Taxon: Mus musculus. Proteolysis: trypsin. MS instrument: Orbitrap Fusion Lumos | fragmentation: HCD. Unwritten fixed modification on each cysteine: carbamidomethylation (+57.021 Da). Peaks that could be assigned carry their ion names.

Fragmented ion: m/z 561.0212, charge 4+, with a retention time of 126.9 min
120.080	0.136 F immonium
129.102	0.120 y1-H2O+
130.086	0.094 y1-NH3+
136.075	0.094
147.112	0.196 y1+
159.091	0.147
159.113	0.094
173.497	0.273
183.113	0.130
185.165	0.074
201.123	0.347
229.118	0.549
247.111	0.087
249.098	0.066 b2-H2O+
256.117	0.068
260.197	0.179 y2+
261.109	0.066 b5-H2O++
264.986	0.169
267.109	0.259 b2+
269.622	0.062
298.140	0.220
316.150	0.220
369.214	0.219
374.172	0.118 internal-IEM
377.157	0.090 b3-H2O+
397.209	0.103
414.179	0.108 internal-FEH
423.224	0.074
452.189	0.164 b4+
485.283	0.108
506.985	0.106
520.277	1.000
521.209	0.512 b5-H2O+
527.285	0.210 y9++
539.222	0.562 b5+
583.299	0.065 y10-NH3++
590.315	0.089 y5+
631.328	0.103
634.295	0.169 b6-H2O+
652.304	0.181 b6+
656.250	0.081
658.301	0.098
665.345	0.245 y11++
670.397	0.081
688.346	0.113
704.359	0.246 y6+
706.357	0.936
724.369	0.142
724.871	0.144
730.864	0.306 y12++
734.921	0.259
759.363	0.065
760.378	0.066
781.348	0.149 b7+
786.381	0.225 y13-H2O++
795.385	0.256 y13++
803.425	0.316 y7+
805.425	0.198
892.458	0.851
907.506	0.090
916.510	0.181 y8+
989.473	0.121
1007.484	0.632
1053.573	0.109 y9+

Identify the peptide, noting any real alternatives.
HEQGSIEMFEHLVNSNELK
Estimated confidence: 99%
Looks chimeric with: IDSVWPFEK, 2+, precursor 560.79. Ions: 229.12 b2+, 316.15 b3+, 423.22 y3+, 520.28 y4+, 706.36 y5+, 805.43 y6+, 892.46 y7+, 1007.48 y8+